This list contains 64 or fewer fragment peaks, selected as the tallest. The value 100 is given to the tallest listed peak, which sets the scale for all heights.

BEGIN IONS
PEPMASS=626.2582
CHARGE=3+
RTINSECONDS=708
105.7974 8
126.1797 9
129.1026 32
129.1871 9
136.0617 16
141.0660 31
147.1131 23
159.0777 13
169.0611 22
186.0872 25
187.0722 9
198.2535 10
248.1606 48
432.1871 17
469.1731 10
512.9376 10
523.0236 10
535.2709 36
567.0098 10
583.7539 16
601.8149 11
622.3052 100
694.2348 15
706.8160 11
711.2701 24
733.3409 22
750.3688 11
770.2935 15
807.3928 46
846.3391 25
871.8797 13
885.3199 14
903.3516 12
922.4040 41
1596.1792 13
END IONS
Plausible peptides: {"ANSEHN(deam)GPM(ox)DGQSGTETK": 0.55, "ANSEHN(deam)GP(ox)MDGQSGTETK": 0.35}
Source protein: Heat shock 70 kDa protein 4L (HSPA4L, O95757)
Taxon: Homo sapiens
Neutral mass: 1875.753 Da
Peak assignments, taking the likeliest candidate: 622.31: y6 | 248.16: y2 | 807.39: y8 | 922.40: y9 | 535.27: y5 | 129.10: y1-H2O | 141.07: internal GT-H2O | 186.09: b2 | 846.34: y16^2 | 711.27: b7 | 147.11: y1 | 169.06: b2-NH3 | 733.34: y7-NH3 | 583.75: y11^2 | 694.23: b7-NH3 | 159.08: internal GT | 750.37: y7 | 469.17: b9-H2O^2

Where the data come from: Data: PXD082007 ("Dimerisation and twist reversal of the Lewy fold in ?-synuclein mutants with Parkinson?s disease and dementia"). Species sampled: Homo sapiens. Sample conditions: material: brain; extract: sarkosyl-insoluble fraction; clinical group: Parkinson's disease; method: label-free LC-MS/MS, Q Exactive Plus. The peptides come from proteins digested with trypsin. Dissociation method: HCD.